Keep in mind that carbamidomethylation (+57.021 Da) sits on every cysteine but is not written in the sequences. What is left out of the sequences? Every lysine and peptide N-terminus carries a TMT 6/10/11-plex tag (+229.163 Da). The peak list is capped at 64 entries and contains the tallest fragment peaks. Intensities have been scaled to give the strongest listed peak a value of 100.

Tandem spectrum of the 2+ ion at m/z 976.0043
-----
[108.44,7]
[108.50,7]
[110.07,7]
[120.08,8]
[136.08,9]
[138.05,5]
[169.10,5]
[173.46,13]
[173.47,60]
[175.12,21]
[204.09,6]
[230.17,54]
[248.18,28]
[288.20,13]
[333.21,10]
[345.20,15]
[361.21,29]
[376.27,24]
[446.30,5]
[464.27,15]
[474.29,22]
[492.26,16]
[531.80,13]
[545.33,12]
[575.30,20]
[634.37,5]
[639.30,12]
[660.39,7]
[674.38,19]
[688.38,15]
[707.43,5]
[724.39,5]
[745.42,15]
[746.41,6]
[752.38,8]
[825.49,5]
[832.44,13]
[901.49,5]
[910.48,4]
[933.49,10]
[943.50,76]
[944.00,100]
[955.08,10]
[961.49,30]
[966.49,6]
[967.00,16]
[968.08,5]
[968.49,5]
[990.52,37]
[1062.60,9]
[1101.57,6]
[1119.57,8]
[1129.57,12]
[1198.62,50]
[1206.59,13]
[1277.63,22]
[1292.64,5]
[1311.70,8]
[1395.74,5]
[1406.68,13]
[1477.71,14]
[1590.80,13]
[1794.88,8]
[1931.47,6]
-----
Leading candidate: MLAEASEPAYLEEIR (prob. 0.99)
PTMs: only the fixed ones
Precursor error: -1.6 ppm
Cleavages seen: 11 of 14
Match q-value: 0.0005
Protein match: Nuclear segregation protein (Bfr1)-like protein (CTHT_0030150, G0S3P7)
Location: 294-308
Organism: Chaetomium thermophilum
Order not fixed by the main ion series: P8-A9, L11-E13
Explained peaks: 175.12 (y1), 288.20 (y2), 990.52 (y8), 1119.57 (y9), 1206.59 (y10), 1277.63 (y11), 1406.68 (y12), 1477.71 (y13), 1590.80 (y14), 361.21 (b1), 474.29 (b2), 545.33 (b3), 674.38 (b4), 745.42 (b5), 832.44 (b6), 961.49 (b7), 1129.57 (b9), 1292.64 (b10), 333.21 (a1), 446.30 (a2), 933.49 (a7), 967.00 (precursor-H2O(2+)), 136.08 (imm. Y), 230.17 (cleaved tag)

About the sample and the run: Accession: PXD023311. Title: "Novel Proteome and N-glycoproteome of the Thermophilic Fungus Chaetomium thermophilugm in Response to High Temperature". The sample was prepared from Thermochaetoides thermophila. Cleaved with trypsin. Spectra were recorded on Q Exactive Plus using HCD fragmentation.